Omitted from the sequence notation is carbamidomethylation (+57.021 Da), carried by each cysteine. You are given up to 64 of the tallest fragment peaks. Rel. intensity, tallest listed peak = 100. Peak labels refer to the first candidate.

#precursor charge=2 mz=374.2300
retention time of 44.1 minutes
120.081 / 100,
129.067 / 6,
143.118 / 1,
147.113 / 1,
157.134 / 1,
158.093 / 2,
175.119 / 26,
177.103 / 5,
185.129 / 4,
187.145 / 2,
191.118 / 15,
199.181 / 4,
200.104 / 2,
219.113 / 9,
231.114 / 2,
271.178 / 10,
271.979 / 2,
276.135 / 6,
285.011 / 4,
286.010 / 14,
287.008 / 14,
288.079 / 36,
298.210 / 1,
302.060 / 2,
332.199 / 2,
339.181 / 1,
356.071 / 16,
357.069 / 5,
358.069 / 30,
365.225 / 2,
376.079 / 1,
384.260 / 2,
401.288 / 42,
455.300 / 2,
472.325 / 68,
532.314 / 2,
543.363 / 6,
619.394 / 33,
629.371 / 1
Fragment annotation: 175.12 is y1 +R, 401.29 is y3 +II, 472.33 is y4 +A, 619.39 is y5 +F, 129.07 is b2 +GA, 276.14 is b3 +F, 158.09 is y1-NH3, 271.18 is y2-NH3, 384.26 is y3-NH3, 455.30 is y4-NH3, 365.23 is prec-H2O++, 157.13 is internal AI-CO, 185.13 is internal AI, 191.12 is internal AF-CO, 219.11 is internal AF, 332.20 is internal FAI, 120.08 is immonium F
Assignment: GAFAIIR
Confidence: probable
Modified residues: none
Molecular formula: C35H58N10O8
Theoretical neutral mass: 746.4439 Da
Share of listed intensity explained: 68%
Backbone bonds with an ion: 4 of 6
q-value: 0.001
Species: Brucella abortus
Residues the ladder does not order: G1-A2

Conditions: Species sampled: Brucella abortus. Sample details: strain: 104-M; material: cells. The peptides come from proteins digested with trypsin. The peptides were measured on Q Exactive.